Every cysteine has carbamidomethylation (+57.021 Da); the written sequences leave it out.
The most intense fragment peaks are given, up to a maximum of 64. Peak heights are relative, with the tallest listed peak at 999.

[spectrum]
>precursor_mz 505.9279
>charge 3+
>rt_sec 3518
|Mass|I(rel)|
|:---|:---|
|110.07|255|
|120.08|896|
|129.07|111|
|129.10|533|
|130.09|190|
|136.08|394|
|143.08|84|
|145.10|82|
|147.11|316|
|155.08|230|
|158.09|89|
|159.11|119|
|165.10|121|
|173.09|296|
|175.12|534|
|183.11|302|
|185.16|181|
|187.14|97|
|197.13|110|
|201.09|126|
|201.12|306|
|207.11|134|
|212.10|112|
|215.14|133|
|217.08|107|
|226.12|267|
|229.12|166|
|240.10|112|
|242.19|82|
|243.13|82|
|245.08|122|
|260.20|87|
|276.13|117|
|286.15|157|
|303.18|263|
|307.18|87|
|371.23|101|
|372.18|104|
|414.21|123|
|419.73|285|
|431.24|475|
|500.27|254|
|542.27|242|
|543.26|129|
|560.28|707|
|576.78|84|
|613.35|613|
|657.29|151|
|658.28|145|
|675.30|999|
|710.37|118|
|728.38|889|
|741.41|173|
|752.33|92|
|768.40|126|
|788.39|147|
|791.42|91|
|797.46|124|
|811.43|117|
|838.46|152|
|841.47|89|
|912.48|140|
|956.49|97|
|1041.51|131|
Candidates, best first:
  KLEELDLDEQQR - 99%
Modifications: none | Elemental formula: C63H106N18O25 | Calculated monoisotopic mass: 1514.7577 Da | Error: +2.8 ppm | Matched intensity: 51% | Bond coverage: 10 of 11 | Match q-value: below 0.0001 | Organism: Mus musculus | Precursor neutral mass: 1514.762 Da | Order not fixed by the main ion series: K1-L2
Explained peaks: 675.30 y5 | 728.38 b6 | 560.28 y4 | 613.35 b5 | 175.12 y1 | 431.24 y3 | 201.12 int(LD-CO) | 303.18 y2 | 500.27 b4 | 542.27 y4-H2O | 229.12 int(LD) | 286.15 y2-NH3 | 657.29 y5-H2O | 788.39 y6 | 658.28 y5-NH3 | 215.14 int(LE-CO) | 414.21 y3-NH3 | 245.08 int(DE) | 710.37 b6-H2O | 217.08 int(DE-CO) | 372.18 int(LEE) | 371.23 b3 | 956.49 b8 | 158.09 y1-NH3 | 841.47 b7 | 243.13 int(LE) | 242.19 b2

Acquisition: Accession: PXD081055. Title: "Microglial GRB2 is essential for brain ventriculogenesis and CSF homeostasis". Sample origin: Mus musculus. Experimental condition: material: whole brain; genotype: microglia-specific Grb2 knockout (Cx3cr1-Cre Grb2 fl/fl); health: hydrocephalus. Proteins were cut into peptides with trypsin. Instrument used: Q Exactive Plus. Fragmentation used: HCD.